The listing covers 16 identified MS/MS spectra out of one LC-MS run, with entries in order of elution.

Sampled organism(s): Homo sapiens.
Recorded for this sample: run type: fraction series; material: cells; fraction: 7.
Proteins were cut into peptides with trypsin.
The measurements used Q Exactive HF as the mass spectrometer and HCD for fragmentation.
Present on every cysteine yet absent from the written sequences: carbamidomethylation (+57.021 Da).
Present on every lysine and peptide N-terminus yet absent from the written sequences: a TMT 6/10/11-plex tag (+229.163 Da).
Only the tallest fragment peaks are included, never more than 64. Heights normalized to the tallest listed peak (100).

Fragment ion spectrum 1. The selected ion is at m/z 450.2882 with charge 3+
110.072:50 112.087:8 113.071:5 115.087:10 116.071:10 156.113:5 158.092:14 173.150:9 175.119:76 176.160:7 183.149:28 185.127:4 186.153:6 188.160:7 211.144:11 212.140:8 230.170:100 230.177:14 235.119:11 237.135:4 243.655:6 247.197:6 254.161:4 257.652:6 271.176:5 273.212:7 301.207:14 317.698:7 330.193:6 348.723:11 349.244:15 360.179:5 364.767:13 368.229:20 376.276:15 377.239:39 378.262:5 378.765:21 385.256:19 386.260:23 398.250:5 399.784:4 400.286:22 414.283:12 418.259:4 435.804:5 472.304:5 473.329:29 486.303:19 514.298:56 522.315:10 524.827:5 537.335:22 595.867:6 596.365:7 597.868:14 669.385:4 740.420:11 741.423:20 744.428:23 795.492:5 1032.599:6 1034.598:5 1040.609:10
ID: APRPPQPK
Posterior probability: 90%
Annotation:
mz,ion
376.276,y1
473.329,y2
795.492,y5
398.250,y5²⁺
524.827,y7²⁺
301.207,b1
537.335,b3-NH3
317.698,b4-NH3²⁺
273.212,a1
112.087,imm. R-NH3
230.170,whole tag

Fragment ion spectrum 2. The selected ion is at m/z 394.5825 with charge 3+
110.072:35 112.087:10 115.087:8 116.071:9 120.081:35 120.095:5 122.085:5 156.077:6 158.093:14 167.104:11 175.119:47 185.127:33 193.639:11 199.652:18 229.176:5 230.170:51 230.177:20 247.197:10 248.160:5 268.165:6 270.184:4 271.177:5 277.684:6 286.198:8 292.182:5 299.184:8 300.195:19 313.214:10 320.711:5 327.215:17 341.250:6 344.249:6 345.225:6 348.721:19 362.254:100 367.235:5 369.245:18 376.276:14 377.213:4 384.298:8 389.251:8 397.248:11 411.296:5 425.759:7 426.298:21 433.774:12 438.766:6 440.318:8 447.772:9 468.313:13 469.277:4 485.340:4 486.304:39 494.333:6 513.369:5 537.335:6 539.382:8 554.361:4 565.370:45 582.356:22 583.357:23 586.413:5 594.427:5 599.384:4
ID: RVNPPTLR
Posterior probability: 99%
Annotation:
mz,ion
175.119,y1
389.251,y3
486.304,y4
583.357,y5
292.182,y5²⁺
193.639,b1²⁺
485.340,b2
599.384,b3
300.195,b3²⁺
348.721,b4²⁺
397.248,b5²⁺
447.772,b6²⁺
158.093,y1-NH3
271.177,y2-NH3
469.277,y4-NH3
468.313,b2-NH3
582.356,b3-NH3
438.766,b6-H2O²⁺
112.087,imm. R-NH3
230.170,whole tag

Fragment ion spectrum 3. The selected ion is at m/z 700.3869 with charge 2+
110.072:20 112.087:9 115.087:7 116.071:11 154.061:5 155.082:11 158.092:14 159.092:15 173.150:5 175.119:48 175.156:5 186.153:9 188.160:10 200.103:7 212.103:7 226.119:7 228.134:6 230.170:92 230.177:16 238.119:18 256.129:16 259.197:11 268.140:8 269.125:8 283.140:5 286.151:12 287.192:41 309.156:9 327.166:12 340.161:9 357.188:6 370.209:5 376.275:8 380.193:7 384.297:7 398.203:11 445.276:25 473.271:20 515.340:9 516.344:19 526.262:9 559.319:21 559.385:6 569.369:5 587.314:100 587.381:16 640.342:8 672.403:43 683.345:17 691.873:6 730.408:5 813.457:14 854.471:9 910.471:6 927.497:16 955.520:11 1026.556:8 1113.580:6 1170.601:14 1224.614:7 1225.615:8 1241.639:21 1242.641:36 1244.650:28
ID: GWNLPGTAAQR
Posterior probability: 99%
Annotation:
mz,ion
175.119,y1
813.457,y8
927.497,y9
1113.580,y10
287.192,b1
473.271,b2
587.314,b3
854.471,b6
955.520,b7
1026.556,b8
158.092,y1-NH3
286.151,y2-NH3
357.188,y3-NH3
683.345,y7-NH3
910.471,y9-NH3
259.197,a1
445.276,a2
559.319,a3
691.873,parent-NH3²⁺
155.082,int. PG
200.103,int. AQ
228.134,int. NL
238.119,int. PGT-H2O
256.129,int. PGT
327.166,int. PGTA
398.203,int. PGTAA
526.262,int. PGTAAQ
112.087,imm. R-NH3
159.092,imm. W
230.170,whole tag

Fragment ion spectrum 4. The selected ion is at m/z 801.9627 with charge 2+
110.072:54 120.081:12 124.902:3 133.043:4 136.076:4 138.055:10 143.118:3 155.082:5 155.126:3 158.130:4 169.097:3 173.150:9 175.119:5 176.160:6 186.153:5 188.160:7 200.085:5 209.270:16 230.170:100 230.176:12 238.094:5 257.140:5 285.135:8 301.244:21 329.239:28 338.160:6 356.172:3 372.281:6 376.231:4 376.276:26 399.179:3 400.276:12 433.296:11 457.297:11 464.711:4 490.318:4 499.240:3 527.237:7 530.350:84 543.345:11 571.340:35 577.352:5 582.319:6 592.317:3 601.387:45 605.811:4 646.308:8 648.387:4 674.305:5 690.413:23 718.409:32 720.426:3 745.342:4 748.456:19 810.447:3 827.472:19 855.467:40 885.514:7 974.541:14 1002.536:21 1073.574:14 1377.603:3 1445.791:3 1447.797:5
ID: VAGNFHFAPGK
Posterior probability: 99%
Annotation:
mz,ion
376.276,y1
433.296,y2
530.350,y3
601.387,y4
748.456,y5
885.514,y6
329.239,b1
400.276,b2
457.297,b3
571.340,b4
718.409,b5
855.467,b6
1002.536,b7
1073.574,b8
605.811,b10-NH3²⁺
301.244,a1
372.281,a2
543.345,a4
690.413,a5
827.472,a6
974.541,a7
155.082,int. PG
169.097,int. AP
257.140,int. FH-CO
285.135,int. FH
356.172,int. HFA
399.179,int. NFH
110.072,imm. H
120.081,imm. F
230.170,whole tag
Looks chimeric with: TNHIGHTGYLNTVTVSPDGSLCASGGK [z=4] - y3 490.318, y4 577.352, b3 582.319, y5 648.387

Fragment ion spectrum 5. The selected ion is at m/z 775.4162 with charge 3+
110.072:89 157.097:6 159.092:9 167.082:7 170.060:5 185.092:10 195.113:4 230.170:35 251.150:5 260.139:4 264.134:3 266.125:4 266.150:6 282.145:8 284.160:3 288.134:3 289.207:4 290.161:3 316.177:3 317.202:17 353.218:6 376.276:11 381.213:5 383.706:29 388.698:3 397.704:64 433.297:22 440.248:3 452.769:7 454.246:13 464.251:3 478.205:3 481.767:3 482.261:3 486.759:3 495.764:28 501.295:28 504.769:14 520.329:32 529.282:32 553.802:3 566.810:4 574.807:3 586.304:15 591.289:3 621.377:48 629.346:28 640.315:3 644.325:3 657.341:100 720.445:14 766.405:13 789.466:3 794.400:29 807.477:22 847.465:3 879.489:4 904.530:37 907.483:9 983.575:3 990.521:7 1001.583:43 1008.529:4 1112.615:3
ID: SPDGAHLTWEPPSVTSGK
Posterior probability: 99%
Annotation:
mz,ion
376.276,y1
433.297,y2
520.329,y3
621.377,y4
720.445,y5
807.477,y6
904.530,y7
452.769,y7²⁺
1001.583,y8
501.295,y8²⁺
317.202,b1
529.282,b3
586.304,b4
657.341,b5
794.400,b6
397.704,b6²⁺
907.483,b7
454.246,b7²⁺
1008.529,b8
504.769,b8²⁺
789.466,y6-H2O
983.575,y8-H2O
1112.615,y9-H2O
388.698,b6-H2O²⁺
990.521,b8-H2O
495.764,b8-H2O²⁺
289.207,a1
629.346,a5
766.405,a6
879.489,a7
157.097,int. PS-CO
167.082,int. PS-H2O
185.092,int. PS
195.113,int. PP
251.150,int. HL
260.139,int. TW-CO
264.134,int. PPS-H2O
266.125,int. GAH
266.150,int. PSV-H2O
282.145,int. PPS
284.160,int. PSV
288.134,int. TW
381.213,int. PPSV
478.205,int. PDGAH
482.261,int. PPSVT
591.289,int. PDGAHL
110.072,imm. H
159.092,imm. W
230.170,whole tag

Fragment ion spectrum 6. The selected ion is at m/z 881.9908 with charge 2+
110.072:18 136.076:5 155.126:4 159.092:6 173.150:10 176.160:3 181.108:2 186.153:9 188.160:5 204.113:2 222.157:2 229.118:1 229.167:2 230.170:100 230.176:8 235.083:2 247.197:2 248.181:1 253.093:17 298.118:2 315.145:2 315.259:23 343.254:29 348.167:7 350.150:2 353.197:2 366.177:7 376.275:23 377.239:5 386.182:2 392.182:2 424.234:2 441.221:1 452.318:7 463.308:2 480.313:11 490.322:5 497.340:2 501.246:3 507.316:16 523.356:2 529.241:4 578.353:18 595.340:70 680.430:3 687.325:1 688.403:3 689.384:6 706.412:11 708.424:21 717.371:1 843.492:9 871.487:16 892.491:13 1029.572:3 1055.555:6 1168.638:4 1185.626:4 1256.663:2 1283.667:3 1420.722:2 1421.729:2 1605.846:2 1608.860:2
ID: LHDLYWQAMK
Posterior probability: 99%
Annotation:
mz,ion
376.275,y1
507.316,y2
578.353,y3
706.412,y4
892.491,y5
1055.555,y6
1168.638,y7
1283.667,y8
1420.722,y9
343.254,b1
480.313,b2
595.340,b3
708.424,b4
871.487,b5
1185.626,b7
1256.663,b8
688.403,y4-H2O
689.384,y4-NH3
315.259,a1
452.318,a2
680.430,a4
843.492,a5
229.118,int. DL
253.093,int. HD
315.145,int. WQ
350.150,int. YW
366.177,int. HDL
386.182,int. WQA
392.182,int. DLY
529.241,int. HDLY
110.072,imm. H
136.076,imm. Y
159.092,imm. W
230.170,whole tag
1421.729,y9 isotope

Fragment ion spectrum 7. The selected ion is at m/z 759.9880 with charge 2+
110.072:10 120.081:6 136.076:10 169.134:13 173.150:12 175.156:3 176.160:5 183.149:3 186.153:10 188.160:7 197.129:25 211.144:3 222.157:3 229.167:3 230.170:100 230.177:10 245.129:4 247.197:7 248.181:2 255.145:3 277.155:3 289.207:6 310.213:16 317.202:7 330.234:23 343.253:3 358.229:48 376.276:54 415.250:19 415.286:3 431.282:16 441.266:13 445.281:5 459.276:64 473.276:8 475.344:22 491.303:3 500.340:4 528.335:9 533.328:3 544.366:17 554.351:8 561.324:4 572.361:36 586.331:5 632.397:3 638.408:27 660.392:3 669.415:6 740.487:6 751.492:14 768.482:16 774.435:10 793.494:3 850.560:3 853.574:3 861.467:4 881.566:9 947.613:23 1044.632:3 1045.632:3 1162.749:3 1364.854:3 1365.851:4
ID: QTLPVIYVK
Posterior probability: 99%
Annotation:
mz,ion
376.276,y1
475.344,y2
638.408,y3
751.492,y4
850.560,y5
947.613,y6
358.229,b1
459.276,b2
572.361,b3
669.415,b4
768.482,b5
881.566,b6
1044.632,b7
441.266,b2-H2O
554.351,b3-H2O
330.234,a1
431.282,a2
544.366,a3
740.487,a5
853.574,a6
169.134,int. PV-CO
183.149,int. LP-CO
197.129,int. PV
211.144,int. LP
277.155,int. IY
310.213,int. LPV
473.276,int. PVIY
136.076,imm. Y
230.170,whole tag
1045.632,b7 isotope

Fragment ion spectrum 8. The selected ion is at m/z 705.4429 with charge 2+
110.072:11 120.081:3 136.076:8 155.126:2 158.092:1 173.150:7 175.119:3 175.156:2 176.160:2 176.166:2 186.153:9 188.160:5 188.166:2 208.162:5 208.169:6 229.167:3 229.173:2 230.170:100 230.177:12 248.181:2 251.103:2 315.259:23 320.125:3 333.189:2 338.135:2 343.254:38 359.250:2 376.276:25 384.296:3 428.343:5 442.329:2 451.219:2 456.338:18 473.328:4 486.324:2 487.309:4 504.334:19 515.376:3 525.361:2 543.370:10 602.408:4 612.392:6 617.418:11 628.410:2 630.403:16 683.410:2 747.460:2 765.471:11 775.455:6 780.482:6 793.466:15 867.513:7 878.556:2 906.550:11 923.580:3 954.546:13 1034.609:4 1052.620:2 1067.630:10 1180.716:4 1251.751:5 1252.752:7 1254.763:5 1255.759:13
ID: LLSSYLQK
Posterior probability: 99%
Annotation:
mz,ion
376.276,y1
504.334,y2
617.418,y3
780.482,y4
867.513,y5
954.546,y6
1067.630,y7
343.254,b1
456.338,b2
543.370,b3
630.403,b4
793.466,b5
906.550,b6
1034.609,b7
359.250,y1-NH3
486.324,y2-H2O
487.309,y2-NH3
525.361,b3-H2O
612.392,b4-H2O
775.455,b5-H2O
315.259,a1
428.343,a2
515.376,a3
602.408,a4
765.471,a5
878.556,a6
251.103,int. SY
320.125,int. SSY-H2O
338.135,int. SSY
451.219,int. LSSY
136.076,imm. Y
230.170,whole tag

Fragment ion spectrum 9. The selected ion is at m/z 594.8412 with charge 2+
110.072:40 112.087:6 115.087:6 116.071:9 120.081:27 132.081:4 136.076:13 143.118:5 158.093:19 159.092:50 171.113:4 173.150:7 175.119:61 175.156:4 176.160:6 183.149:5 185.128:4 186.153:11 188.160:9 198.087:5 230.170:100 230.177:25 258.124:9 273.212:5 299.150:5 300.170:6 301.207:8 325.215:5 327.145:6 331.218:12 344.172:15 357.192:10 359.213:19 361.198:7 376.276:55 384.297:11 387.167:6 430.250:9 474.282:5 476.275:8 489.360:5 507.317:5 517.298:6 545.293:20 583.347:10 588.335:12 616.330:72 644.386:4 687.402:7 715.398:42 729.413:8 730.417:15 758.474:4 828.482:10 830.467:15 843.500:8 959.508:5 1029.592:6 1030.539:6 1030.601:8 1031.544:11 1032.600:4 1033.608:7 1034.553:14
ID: EWAVIWR
Posterior probability: 99%
Annotation:
mz,ion
175.119,y1
361.198,y2
474.282,y3
644.386,y5
830.467,y6
359.213,b1
545.293,b2
616.330,b3
715.398,b4
828.482,b5
158.093,y1-NH3
344.172,y2-NH3
331.218,a1
517.298,a2
588.335,a3
687.402,a4
357.192,int. WAV
112.087,imm. R-NH3
159.092,imm. W
230.170,whole tag

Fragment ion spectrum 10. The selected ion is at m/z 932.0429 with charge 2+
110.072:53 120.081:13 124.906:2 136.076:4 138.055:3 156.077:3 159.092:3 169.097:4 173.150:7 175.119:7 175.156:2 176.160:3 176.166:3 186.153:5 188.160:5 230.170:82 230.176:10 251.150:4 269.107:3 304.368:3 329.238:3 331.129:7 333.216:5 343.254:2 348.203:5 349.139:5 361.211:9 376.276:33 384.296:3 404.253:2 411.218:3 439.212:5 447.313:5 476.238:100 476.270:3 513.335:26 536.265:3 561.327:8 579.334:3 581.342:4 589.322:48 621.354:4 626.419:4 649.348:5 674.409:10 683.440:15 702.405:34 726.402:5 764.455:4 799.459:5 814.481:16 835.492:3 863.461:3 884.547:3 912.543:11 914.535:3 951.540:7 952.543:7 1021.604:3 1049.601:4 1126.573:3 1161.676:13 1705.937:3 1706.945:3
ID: MDLLPLHMGLHK
Posterior probability: 99%
Annotation:
mz,ion
376.276,y1
513.335,y2
626.419,y3
683.440,y4
814.481,y5
951.540,y6
476.270,y6²⁺
1161.676,y8
581.342,y8²⁺
361.211,b1
476.238,b2
589.322,b3
702.405,b4
799.459,b5
912.543,b6
1049.601,b7
333.216,a1
561.327,a3
674.409,a4
884.547,a6
1021.604,a7
251.150,int. LH
269.107,int. HM
348.203,int. PLH
439.212,int. LHMG
536.265,int. PLHMG
649.348,int. PLHMGL
110.072,imm. H
230.170,whole tag
952.543,y6 isotope

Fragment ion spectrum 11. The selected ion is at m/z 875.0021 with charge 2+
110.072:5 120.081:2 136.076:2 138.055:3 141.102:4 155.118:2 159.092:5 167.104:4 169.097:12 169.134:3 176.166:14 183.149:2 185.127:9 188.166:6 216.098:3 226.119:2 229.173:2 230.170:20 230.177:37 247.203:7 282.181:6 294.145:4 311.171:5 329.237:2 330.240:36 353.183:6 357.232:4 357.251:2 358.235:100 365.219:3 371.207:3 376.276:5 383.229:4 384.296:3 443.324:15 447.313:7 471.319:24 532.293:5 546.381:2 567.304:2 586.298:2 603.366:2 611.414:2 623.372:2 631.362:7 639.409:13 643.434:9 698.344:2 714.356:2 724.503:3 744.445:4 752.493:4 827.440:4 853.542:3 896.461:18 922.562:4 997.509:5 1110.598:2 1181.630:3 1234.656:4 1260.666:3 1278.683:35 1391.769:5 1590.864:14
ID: QLPELNPPVLM[Oxidation]PR
Posterior probability: 90%
Annotation:
mz,ion
532.293,y4
631.362,y5
1181.630,y10
1278.683,y11
1391.769,y12
358.235,b1
471.319,b2
1260.666,y11-H2O
330.240,a1
443.324,a2
230.170,whole tag

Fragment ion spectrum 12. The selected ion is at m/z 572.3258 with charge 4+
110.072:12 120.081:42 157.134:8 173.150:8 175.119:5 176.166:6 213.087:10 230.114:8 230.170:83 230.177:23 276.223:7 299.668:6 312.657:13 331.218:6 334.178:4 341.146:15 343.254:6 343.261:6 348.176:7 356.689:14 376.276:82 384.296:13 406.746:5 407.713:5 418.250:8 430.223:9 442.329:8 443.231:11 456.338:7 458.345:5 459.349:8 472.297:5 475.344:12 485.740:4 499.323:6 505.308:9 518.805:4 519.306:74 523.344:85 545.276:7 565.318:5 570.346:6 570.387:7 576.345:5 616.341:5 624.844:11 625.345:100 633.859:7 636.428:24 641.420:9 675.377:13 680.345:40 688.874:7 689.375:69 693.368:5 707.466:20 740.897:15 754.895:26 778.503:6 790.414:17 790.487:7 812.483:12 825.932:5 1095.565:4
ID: TSFDKPDQMAALFK
Posterior probability: 99%
Annotation:
mz,ion
376.276,y1
523.344,y2
636.428,y3
707.466,y4
778.503,y5
331.218,b1
418.250,b2
565.318,b3
680.345,b4
519.306,b5²⁺
625.345,b7²⁺
689.375,b8²⁺
754.895,b9²⁺
790.414,b10²⁺
825.932,b11²⁺
616.341,b7-H2O²⁺
213.087,int. PD
341.146,int. PDQ
570.346,int. DKP
120.081,imm. F
230.170,whole tag

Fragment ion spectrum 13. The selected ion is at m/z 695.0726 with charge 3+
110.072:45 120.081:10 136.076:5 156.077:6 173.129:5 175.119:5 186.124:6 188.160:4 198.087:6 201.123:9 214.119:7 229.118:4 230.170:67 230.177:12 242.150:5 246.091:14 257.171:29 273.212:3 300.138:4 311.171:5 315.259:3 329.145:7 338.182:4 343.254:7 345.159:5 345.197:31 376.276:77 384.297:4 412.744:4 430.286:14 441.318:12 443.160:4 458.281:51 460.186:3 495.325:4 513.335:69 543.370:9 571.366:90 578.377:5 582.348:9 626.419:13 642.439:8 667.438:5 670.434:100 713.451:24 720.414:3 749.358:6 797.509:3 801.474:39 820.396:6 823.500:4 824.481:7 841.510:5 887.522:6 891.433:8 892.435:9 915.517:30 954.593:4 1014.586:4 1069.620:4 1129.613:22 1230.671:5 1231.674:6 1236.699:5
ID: DIIVMNVDLQSIHK
Posterior probability: 99%
Annotation:
mz,ion
376.276,y1
513.335,y2
257.171,y2²⁺
626.419,y3
713.451,y4
841.510,y5
954.593,y6
1069.620,y7
345.197,b1
458.281,b2
571.366,b3
670.434,b4
801.474,b5
915.517,b6
1014.586,b7
1129.613,b8
495.325,y2-H2O
823.500,y5-H2O
824.481,y5-NH3
412.744,y5-NH3²⁺
430.286,a2
543.370,a3
642.439,a4
887.522,a6
173.129,int. SI-CO
186.124,int. NV-CO
201.123,int. SI
214.119,int. NV
229.118,int. DL
242.150,int. LQ
246.091,int. MN
329.145,int. NVD
338.182,int. SIH
345.159,int. VMN
460.186,int. MNVD
110.072,imm. H
230.170,whole tag

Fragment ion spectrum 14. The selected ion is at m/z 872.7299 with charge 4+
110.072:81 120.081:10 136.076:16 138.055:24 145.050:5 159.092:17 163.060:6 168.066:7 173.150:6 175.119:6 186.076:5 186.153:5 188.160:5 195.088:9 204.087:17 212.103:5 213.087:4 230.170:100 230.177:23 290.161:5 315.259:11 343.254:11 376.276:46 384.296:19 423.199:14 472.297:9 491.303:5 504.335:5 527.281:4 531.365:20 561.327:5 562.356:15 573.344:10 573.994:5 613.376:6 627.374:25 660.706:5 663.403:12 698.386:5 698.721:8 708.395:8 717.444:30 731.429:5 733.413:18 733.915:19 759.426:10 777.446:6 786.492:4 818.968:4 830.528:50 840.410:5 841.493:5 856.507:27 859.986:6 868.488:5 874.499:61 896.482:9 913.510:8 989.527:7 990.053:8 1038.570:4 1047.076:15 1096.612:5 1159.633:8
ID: IETWHKPDLGTLENVHGLDPNTWK
Posterior probability: 99%
Annotation:
mz,ion
376.276,y1
562.356,y2
663.403,y3
777.446,y4
874.499,y5
989.527,y6
1159.633,y8
698.386,y10²⁺
343.254,b1
472.297,b2
573.344,b3
759.426,b4
896.482,b5
627.374,b6²⁺
733.413,b8²⁺
990.053,b13²⁺
1047.076,b14²⁺
1096.612,b15²⁺
859.986,b11-H2O²⁺
1038.570,b14-NH3²⁺
315.259,a1
731.429,a4
868.488,a5
195.088,int. HG
212.103,int. PN
213.087,int. PD
423.199,int. HGLD
110.072,imm. H
159.092,imm. W
230.170,whole tag
733.915,b8²⁺ isotope

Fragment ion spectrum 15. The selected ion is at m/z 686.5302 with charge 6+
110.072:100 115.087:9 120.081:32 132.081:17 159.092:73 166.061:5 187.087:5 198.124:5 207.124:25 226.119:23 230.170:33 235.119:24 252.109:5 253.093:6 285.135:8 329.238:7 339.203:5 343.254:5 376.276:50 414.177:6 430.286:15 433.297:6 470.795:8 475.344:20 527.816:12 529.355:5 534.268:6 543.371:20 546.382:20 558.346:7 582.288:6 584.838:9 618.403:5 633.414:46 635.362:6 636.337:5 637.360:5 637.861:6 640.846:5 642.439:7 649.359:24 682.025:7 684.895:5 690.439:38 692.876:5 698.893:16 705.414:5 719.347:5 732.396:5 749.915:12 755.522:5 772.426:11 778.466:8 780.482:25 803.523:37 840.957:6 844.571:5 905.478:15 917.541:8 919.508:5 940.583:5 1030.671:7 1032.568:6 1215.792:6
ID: VTLFLHNNEVFHEPHIADSWPQLQDHFSAVK
Posterior probability: 99%
Annotation:
mz,ion
376.276,y1
475.344,y2
546.382,y3
633.414,y4
780.482,y5
917.541,y6
1032.568,y7
637.360,y9²⁺
749.915,y11²⁺
329.238,b1
430.286,b2
543.371,b3
690.439,b4
803.523,b5
940.583,b6
470.795,b6²⁺
527.816,b7²⁺
584.838,b8²⁺
649.359,b9²⁺
698.893,b10²⁺
772.426,b11²⁺
840.957,b12²⁺
905.478,b13²⁺
636.337,b14³⁺
682.025,b15³⁺
529.355,y3-NH3
692.876,y10-NH3²⁺
640.846,b9-NH3²⁺
198.124,int. PQ-CO
207.124,int. PH-CO
226.119,int. PQ
235.119,int. PH
252.109,int. HN
253.093,int. DH
285.135,int. FH
339.203,int. PQL
414.177,int. FHE
534.268,int. PHIAD
582.288,int. PQLQD
719.347,int. PQLQDH
110.072,imm. H
120.081,imm. F
159.092,imm. W
230.170,whole tag
637.861,y9²⁺ isotope
Looks chimeric with: LSVLLLEK [z=2] - y3 618.403, b4 642.439, b5 755.522, y5 844.571, y7 1030.671

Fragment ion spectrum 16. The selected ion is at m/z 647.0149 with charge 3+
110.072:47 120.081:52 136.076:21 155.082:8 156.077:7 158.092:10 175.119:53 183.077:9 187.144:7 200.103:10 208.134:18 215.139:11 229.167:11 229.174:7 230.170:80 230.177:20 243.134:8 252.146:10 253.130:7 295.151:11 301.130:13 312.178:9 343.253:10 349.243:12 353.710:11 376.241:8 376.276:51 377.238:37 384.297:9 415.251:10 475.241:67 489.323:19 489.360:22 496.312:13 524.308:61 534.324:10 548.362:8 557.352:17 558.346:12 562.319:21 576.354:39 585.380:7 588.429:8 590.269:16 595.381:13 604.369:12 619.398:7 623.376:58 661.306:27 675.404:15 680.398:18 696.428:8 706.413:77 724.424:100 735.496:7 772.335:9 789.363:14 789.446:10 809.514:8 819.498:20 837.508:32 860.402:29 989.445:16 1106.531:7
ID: FFVTLLEAQADYHR
Posterior probability: 99%
Annotation:
mz,ion
175.119,y1
312.178,y2
475.241,y3
590.269,y4
661.306,y5
789.363,y6
860.402,y7
989.445,y8
377.238,b1
524.308,b2
623.376,b3
724.424,b4
837.508,b5
158.092,y1-NH3
295.151,y2-NH3
772.335,y6-NH3
706.413,b4-H2O
819.498,b5-H2O
349.243,a1
496.312,a2
595.381,a3
696.428,a4
809.514,a5
187.144,int. TL-CO
200.103,int. AQ
215.139,int. TL
243.134,int. LE
301.130,int. YH
110.072,imm. H
120.081,imm. F
136.076,imm. Y
230.170,whole tag